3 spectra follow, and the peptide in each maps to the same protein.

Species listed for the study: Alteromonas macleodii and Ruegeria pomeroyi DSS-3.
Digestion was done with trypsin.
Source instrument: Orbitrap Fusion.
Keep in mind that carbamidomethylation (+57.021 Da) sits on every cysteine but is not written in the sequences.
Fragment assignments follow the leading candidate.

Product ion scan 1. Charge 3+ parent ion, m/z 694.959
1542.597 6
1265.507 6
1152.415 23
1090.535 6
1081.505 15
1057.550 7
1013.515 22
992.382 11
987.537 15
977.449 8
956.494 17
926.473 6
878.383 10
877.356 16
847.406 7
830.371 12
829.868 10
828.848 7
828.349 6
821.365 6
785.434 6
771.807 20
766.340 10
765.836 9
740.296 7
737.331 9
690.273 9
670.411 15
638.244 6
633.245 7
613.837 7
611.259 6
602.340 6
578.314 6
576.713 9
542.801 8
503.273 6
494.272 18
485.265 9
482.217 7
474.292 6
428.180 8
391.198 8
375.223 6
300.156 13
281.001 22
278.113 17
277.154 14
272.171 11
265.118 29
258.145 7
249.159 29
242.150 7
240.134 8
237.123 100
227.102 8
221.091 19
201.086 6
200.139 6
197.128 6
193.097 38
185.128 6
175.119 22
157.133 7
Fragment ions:
| m/z | ion |
|---|---|
| 175.12 | y1 |
| 237.12 | a2 |
| 265.12 | b2 |
| 391.20 | IYN internal |
| 428.18 | b3 |
| 482.22 | y3 |
| 576.71 | y8^2 |
| 611.26 | y4 |
| 633.25 | y9^2 |
| 690.27 | y10^2 |
| 740.30 | y5 |
| 771.81 | y11^2 |
| 828.35 | y12^2 |
| 828.85 | y12^2 M+1 |
| 877.36 | y6 |
| 992.38 | y7 |
| 1152.42 | y8 |
| 1265.51 | y9 |
| 1542.60 | y11 |
Best hit: TYYIYNICDHEECFR (confidence 0.99)

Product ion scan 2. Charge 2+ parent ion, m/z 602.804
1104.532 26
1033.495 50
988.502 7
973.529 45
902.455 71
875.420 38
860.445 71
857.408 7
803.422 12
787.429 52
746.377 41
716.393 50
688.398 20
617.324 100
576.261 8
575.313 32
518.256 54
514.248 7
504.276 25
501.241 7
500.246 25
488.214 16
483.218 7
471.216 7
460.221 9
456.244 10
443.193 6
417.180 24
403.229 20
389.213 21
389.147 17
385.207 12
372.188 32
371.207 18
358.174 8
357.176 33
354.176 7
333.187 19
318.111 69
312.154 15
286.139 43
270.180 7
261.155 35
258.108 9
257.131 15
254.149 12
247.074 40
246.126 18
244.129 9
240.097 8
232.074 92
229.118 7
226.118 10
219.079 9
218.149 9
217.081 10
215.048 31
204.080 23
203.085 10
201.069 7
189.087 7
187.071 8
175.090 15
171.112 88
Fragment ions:
| m/z | ion |
|---|---|
| 204.08 | a2 |
| 218.15 | y2 |
| 232.07 | b2 |
| 286.14 | IGD internal |
| 357.18 | GDIA internal |
| 358.17 | ATGQ internal |
| 403.23 | y4 |
| 504.28 | y5 |
| 575.31 | y6 |
| 688.40 | y7 |
| 803.42 | y8 |
| 860.45 | y9 |
| 973.53 | y10 |
Best hit: ACIGDIATGQAK (confidence 0.99)
Likely also present: VAMDAVVEQNK [z=2] - b2 171.11, y2 261.16, y3 389.21, b4 417.18, b5 488.21, y4 518.26, y5 617.32, y6 716.39, y7 787.43, y8 902.46, y9 1033.50, y10 1104.53

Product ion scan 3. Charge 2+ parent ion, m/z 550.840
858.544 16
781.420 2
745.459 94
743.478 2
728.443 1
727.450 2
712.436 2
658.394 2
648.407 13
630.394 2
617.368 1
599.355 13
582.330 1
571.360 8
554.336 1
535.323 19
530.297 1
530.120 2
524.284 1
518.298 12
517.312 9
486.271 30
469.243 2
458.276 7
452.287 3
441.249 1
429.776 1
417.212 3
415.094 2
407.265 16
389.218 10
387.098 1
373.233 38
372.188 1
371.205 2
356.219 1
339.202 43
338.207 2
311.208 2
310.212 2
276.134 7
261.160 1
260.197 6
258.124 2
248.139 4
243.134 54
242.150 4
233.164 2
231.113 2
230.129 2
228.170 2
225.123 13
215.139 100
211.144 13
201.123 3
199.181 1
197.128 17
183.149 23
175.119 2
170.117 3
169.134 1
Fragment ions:
| m/z | ion |
|---|---|
| 183.15 | IP-CO internal |
| 211.14 | IP internal |
| 215.14 | a2 |
| 225.12 | b2-H2O |
| 233.16 | FL-CO internal |
| 242.15 | IQ internal |
| 243.13 | b2 |
| 248.14 | QF-CO internal |
| 260.20 | y2 |
| 261.16 | FL internal |
| 276.13 | QF internal |
| 338.21 | b3-H2O |
| 339.20 | PIQ internal |
| 356.22 | b3 |
| 373.23 | y6^2 |
| 389.22 | IQF internal |
| 407.27 | y3 |
| 429.78 | y7^2 |
| 452.29 | IPIQ internal |
| 486.27 | PIQF internal |
| 517.31 | y4-H2O |
| 518.30 | y4-NH3 |
| 535.32 | y4 |
| 599.36 | PIQFL internal |
| 648.41 | y5 |
| 745.46 | y6 |
| 858.54 | y7 |
Best hit: EIIPIQFLK (confidence 0.99)

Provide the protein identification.
Saccharopine dehydrogenase (SPO0601, Q5LVU4, Ruegeria pomeroyi).

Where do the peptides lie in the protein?
EIIPIQFLK (281-289), ACIGDIATGQAK (306-317), TYYIYNICDHEECFR (324-338).

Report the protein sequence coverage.
36 out of 403 residues (9%).